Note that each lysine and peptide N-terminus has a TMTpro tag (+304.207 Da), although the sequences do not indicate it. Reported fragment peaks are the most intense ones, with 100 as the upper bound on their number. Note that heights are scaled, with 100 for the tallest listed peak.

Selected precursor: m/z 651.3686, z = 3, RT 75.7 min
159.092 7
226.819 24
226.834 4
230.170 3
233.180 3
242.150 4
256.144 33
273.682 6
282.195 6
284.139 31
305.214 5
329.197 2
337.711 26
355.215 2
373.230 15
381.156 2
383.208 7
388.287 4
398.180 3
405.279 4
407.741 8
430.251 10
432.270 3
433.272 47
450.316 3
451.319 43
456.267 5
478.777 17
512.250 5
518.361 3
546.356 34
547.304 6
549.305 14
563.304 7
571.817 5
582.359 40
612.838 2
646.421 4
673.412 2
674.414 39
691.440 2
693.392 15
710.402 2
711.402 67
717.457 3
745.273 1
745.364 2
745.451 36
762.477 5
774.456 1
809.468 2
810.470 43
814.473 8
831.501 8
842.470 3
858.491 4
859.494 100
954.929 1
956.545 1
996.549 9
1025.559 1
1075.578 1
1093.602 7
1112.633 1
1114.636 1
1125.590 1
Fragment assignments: 451.319: y1 +K | 582.359: y2 +M | 711.402: y3 +E | 810.470: y4 +V | 996.549: y5 +W | 1093.602: y6 +P | 547.304: y6(2+) | 433.272: b1 +Q | 546.356: b2 +L | 674.414: b3 +Q | 745.451: b4 +A | 859.494: b5 +N | 956.545: b6 +P | 693.392: y3-H2O | 842.470: b5-NH3 | 1125.590: b7-NH3 | 405.279: a1 | 518.361: a2 | 646.421: a3 | 717.457: a4 | 831.501: a5 | 242.150: internal LQ | 256.144: internal PW-CO | 284.139: internal PW | 383.208: internal PWV | 398.180: internal NPW | 512.250: internal PWVE | 159.092: immonium W | 305.214: tag ion
Call: QLQANPWVEMK
Chance of being right: 0.99
Elemental formula: C76[13C]14H144N18[15N]4O23S | Error: -0.3 ppm | Cleavages seen: 10 of 10 | Protein match: Small ribosomal subunit protein bS1 (rpsA, Q6MP05) | Protein's organism: Bdellovibrio bacteriovorus | Precursor neutral mass: 1951.084 Da

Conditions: Organism: Bdellovibrio bacteriovorus HD100. Experimental condition: strain: HD100 and K-12 MG1655; material: cell pellet; genotype: wild type; medium: Ca/HEPES buffer. Proteins were cut into peptides with trypsin. Measurements were performed with Orbitrap Fusion Lumos as the instrument.